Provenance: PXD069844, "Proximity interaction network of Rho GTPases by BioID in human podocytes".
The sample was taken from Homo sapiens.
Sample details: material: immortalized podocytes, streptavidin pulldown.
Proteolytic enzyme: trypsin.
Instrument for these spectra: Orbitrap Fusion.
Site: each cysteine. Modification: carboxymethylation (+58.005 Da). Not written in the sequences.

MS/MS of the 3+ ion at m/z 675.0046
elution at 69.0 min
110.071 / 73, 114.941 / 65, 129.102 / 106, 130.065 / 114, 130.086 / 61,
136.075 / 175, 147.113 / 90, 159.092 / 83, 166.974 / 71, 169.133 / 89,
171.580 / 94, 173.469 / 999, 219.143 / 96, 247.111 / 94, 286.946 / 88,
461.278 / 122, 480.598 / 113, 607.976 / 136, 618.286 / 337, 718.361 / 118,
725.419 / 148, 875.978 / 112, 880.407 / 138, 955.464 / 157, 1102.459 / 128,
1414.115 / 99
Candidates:
1) ICEVRPCGQPVYSSLKK (prob. 90%)
Molecular formula: C87H143N23O28S2
Precursor error: +0.3 ppm
Cleavages seen: 4 of 16
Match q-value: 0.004
From protein: CCN family member 1 (CCN1, O00622)
Residues: 266-282
Protein's organism: Homo sapiens
Fragment ions: 129.102 -> y1-H2O+, 130.086 -> y1-NH3+, 136.075 -> Imm-Y, 147.113 -> y1+, 247.111 -> a2+, 461.278 -> y8++, 725.419 -> y6+, 955.464 -> y16++, 1102.459 -> b9+